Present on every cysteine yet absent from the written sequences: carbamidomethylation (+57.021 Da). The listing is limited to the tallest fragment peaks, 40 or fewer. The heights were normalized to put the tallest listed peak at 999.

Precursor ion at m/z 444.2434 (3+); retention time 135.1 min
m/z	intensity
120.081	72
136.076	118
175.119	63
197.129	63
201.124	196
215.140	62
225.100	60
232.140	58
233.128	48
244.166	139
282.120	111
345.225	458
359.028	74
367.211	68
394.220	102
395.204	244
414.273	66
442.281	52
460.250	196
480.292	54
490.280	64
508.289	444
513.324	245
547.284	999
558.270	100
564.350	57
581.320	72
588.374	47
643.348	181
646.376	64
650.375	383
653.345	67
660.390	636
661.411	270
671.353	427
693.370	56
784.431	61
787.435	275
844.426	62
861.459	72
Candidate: SHGLLYLSDLGR (confident)
Theoretical neutral mass: 1329.7041 Da; Explained intensity: 56%; Bonds covered: 10 of 11; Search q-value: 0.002; Precursor neutral mass: 1329.708 Da; Peptide ends: one end was not made by the enzyme; Order not fixed by the main ion series: S1-H2
Peaks accounted for: 136.076 Imm-Y, 175.119 y1, 201.124 int. LS, 225.100 b2, 232.140 y2, 282.120 b3, 345.225 y3, 367.211 a4, 395.204 b4, 460.250 y4, 480.292 a5, 490.280 b5-H2O, 508.289 b5, 547.284 y5, 643.348 y6-NH3, 653.345 b6-H2O, 671.353 b6, 784.431 b7

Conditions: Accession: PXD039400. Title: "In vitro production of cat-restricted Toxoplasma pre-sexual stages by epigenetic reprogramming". The study covers Homo sapiens and Toxoplasma gondii RH. Conditions of this sample: strain: RH AP2XII-1 mAID / AP2XI-2 mAID; material: infected human foreskin fibroblast cells; genotype: AP2XII-1 and AP2XI-2 conditional double knockdown (auxin-inducible degron); treatment: indole-3-acetic acid (AP2 depletion); time: 48 h; medium: DMEM with 10% fetal bovine serum. The proteins had been digested by trypsin. Tandem mass spectra were obtained on Q Exactive HF.